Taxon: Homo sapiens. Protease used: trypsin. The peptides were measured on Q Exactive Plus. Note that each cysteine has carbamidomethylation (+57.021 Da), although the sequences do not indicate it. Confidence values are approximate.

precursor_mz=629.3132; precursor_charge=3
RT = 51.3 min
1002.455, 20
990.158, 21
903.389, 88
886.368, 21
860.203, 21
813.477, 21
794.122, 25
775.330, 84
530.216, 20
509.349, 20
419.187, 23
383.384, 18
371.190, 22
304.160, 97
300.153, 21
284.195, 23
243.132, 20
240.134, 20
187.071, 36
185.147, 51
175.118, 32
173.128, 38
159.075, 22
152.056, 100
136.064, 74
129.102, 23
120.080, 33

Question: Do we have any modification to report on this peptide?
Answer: None.

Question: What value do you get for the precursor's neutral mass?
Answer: 1884.918 Da, which is the difference m/z − 1.00728 multiplied by 3.

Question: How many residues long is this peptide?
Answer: A total of 17 residues.

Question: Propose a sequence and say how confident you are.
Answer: GEIAVLEATVQNNQDER
Match confidence: confident, 99%

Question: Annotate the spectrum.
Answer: 304.160 is y2, 903.389 is y7, 775.330 is y6, 187.071 is b2, 175.118 is y1, 419.187 is y3, 284.195 is int. IAV, 159.075 is a2, 371.190 is b4, 886.368 is y7-NH3, 300.153 is b3, 243.132 is int. EI, 530.216 is y4-NH3, 1002.455 is y8